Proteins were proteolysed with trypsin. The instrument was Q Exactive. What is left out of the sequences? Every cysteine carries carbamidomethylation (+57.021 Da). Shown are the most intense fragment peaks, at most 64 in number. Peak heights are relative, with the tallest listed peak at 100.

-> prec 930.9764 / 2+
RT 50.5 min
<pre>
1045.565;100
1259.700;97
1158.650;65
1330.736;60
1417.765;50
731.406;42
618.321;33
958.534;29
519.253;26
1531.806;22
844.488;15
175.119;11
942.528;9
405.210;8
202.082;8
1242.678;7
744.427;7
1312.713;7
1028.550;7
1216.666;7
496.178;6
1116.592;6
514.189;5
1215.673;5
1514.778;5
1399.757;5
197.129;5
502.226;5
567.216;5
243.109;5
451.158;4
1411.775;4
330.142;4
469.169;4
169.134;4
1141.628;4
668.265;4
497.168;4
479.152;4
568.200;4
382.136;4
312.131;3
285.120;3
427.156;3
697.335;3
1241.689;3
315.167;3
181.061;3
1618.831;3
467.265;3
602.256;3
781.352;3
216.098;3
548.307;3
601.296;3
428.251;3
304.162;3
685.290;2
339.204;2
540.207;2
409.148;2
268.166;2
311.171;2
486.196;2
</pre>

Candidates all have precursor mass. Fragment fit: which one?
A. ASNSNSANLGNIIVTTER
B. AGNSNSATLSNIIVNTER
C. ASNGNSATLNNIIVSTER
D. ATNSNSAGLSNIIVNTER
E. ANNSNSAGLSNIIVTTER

B = AGNSNSATLSNIIVNTER. Compare the matched b and y ions: 3 for A, 18 for B, 11 for C, 11 for D and 3 for E.

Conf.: almost certain, 99%
Explained peaks:
- 175.119: y1
- 202.082: int. NS
- 243.109: b3
- 304.162: y2
- 312.131: b4-H2O
- 315.167: int. LSN
- 330.142: b4
- 405.210: y3
- 427.156: b5-NH3
- 428.251: int. LSNI
- 502.226: y4-NH3
- 514.189: b6-NH3
- 519.253: y4
- 601.296: y5-NH3
- 602.256: b7
- 618.321: y5
- 685.290: b8-H2O
- 731.406: y6
- 844.488: y7
- 958.534: y8
- 1045.565: y9
- 1141.628: y10-NH3
- 1158.650: y10
- 1241.689: y11-H2O
- 1242.678: y11-NH3
- 1259.700: y11
- 1312.713: y12-H2O
- 1330.736: y12
- 1399.757: y13-H2O
- 1417.765: y13
- 1514.778: y14-NH3
- 1531.806: y14
- 1618.831: y15
Further peaks fit a co-eluting peptide: SQPMSAPAAAPVAAQPVVSSPTPVSSGGLK [z=3] - b2 216.098, y6 548.307, y8 744.427, y10 942.528, y12 1116.592, y15 1411.775